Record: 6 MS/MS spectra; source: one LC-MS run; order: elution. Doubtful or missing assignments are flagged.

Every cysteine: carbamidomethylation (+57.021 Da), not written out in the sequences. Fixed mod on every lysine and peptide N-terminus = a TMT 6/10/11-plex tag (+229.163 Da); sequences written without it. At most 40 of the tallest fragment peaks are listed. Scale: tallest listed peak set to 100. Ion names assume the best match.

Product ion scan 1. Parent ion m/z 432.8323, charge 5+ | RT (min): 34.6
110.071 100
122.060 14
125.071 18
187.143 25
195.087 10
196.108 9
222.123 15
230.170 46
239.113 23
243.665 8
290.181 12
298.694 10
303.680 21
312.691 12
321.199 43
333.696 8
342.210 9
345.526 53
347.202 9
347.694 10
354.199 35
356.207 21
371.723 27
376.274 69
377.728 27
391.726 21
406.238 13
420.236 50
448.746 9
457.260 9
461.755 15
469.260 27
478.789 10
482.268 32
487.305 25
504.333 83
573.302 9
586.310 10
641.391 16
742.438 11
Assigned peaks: 110.071 = imm H, 230.170 = cleaved tag, 239.113 = int. TH, 312.691 = b3++, 321.199 = y3++, 347.202 = b4-H2O++, 347.694 = b4-NH3++, 356.207 = b4++, 371.723 = y4++, 376.274 = y1, 391.726 = b5++, 420.236 = b6++, 461.755 = b7-H3PO4++, 478.789 = y6++, 487.305 = y2-NH3, 504.333 = y2, 641.391 = y3, 742.438 = y4
Leading candidate: RTHSAGT(ph)SPTITHQK
Certainty: fair
Alternative assignments: RTHSAGTS(ph)PTITHQK, speculative

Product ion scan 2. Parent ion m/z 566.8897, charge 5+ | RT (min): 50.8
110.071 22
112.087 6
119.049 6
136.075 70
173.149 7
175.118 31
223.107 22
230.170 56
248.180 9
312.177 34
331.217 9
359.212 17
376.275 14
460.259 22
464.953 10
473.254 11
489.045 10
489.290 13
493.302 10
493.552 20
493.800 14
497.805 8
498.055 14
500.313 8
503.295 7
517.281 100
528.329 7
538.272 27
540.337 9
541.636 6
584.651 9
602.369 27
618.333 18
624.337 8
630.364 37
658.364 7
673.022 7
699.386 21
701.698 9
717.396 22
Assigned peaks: 110.071 = imm H, 112.087 = imm R-NH3, 136.075 = imm Y, 175.118 = y1, 230.170 = cleaved tag, 312.177 = y2, 331.217 = a1, 359.212 = b1, 460.259 = b2, 489.290 = a3, 517.281 = b3, 538.272 = y4, 602.369 = a4, 630.364 = b4, 699.386 = b5-H2O, 717.396 = b5
Leading candidate: ETGLSYTEDDKKAS(ph)PEHR
Certainty: fair
Alternative assignments: ETGLSYT(ph)EDDKKASPEHR, speculative; ETGLSY(ph)TEDDKKASPEHR, speculative

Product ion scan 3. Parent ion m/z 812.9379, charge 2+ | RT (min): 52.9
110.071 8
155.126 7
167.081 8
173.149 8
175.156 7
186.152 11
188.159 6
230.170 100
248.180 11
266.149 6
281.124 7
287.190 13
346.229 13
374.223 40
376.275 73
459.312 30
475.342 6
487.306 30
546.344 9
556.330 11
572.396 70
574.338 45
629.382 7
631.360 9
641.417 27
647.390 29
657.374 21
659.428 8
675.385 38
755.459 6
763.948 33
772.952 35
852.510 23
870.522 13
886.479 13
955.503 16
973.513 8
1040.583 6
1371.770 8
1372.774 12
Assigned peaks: 230.170 = cleaved tag, 287.190 = b1, 346.229 = a2, 374.223 = b2, 376.275 = y1, 459.312 = a3, 475.342 = y2, 487.306 = b3, 546.344 = a4, 556.330 = b4-H2O, 572.396 = y3, 574.338 = b4, 641.417 = y4-H3PO4, 647.390 = a5, 657.374 = b5-H2O, 675.385 = b5, 755.459 = y5-H3PO4, 763.948 = prec-H3PO4++, 852.510 = y6-H3PO4, 886.479 = b7, 955.503 = b8-H3PO4, 1040.583 = y8-H3PO4
Leading candidate: GSISTPNS(ph)PVK
Certainty: firm
Modifications: phosphorylation on S8 | Formula: C62[13C]8H120N15[15N]2O24P | Bonds covered: 9 of 10

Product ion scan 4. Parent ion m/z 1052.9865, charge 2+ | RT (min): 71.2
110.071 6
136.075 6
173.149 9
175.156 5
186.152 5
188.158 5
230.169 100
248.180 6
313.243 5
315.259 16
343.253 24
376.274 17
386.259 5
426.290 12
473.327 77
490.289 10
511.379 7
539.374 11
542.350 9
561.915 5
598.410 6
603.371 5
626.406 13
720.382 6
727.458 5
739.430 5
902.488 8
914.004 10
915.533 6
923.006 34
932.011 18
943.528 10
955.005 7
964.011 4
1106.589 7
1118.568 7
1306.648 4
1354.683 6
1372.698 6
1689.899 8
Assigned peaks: 136.075 = imm Y, 230.169 = cleaved tag, 315.259 = a1, 343.253 = b1, 376.274 = y1, 426.290 = b2-CH4SO, 473.327 = y2, 490.289 = b2, 539.374 = b3-CH4SO, 542.350 = y3-H3PO4, 603.371 = b3
Leading candidate: LM(ox)LS(ph)TSEYSQS(ph)PK
Certainty: speculative
Alternative assignments: LM(ox)LSTSEYS(ph)QS(ph)PK, speculative; LM(ox)LST(ph)SEYSQS(ph)PK, speculative; LM(ox)LSTS(ph)EYSQS(ph)PK, speculative

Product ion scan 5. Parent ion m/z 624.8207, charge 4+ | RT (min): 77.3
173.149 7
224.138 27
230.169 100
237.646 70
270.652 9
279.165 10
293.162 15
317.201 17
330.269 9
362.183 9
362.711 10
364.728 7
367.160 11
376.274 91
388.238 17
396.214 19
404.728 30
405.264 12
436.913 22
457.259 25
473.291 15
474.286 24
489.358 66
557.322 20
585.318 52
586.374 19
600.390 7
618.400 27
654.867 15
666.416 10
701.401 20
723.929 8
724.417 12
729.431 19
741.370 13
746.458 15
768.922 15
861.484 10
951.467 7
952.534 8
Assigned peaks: 230.169 = cleaved tag, 317.201 = b1, 364.728 = y4-H2O++, 376.274 = y1, 388.238 = b2, 457.259 = b3-H3PO4, 473.291 = int. DK, 489.358 = y2, 585.318 = b4-H3PO4, 586.374 = int. LDK, 600.390 = y3-H2O, 618.400 = y3, 666.416 = y7++, 701.401 = int. DKLD, 723.929 = y8++, 729.431 = y4-NH3, 746.458 = y4, 861.484 = y5
Leading candidate: SAS(ph)QSS(ph)LDKLDQELK
Certainty: tentative
Alternative assignments: SAS(ph)QS(ph)SLDKLDQELK, tentative

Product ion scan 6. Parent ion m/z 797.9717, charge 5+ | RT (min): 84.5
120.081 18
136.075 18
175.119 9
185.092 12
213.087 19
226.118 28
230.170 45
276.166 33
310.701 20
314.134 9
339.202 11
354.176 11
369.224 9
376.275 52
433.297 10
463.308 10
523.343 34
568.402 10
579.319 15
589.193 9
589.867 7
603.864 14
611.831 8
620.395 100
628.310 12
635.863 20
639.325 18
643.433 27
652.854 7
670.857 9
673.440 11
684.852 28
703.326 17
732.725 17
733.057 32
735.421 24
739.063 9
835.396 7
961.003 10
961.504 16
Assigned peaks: 120.081 = imm F, 136.075 = imm Y, 185.092 = int. DP-CO, 213.087 = int. DP, 226.118 = int. PQ, 230.170 = cleaved tag, 310.701 = y3++, 314.134 = int. PDT, 339.202 = int. LPQ, 354.176 = int. PQQ, 376.275 = y1, 523.343 = y2, 568.402 = int. PKL, 579.319 = b6-H3PO4++, 589.193 = int. PDTCD, 620.395 = y3, 628.310 = b6++, 635.863 = b7-H3PO4++, 684.852 = b7++, 703.326 = b4-H3PO4, 735.421 = y4
Leading candidate: M(ox)QES(ph)PKLPQQSYNFDPDTCDESVDPFK
Certainty: good
Modifications: oxidation on M1 and phosphorylation on S4 | Formula: C162[13C]12H265N37[15N]3O60PS2 | Bonds covered: 6 of 26

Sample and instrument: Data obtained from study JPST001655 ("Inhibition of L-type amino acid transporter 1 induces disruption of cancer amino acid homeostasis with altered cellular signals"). The specimen is from Homo sapiens. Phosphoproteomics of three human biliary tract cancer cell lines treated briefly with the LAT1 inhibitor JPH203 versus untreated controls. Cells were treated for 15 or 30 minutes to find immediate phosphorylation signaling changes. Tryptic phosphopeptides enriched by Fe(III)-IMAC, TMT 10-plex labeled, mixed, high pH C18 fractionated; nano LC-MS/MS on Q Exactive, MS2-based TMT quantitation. Proteolysis: trypsin. The experiment used Q Exactive as its mass spectrometer.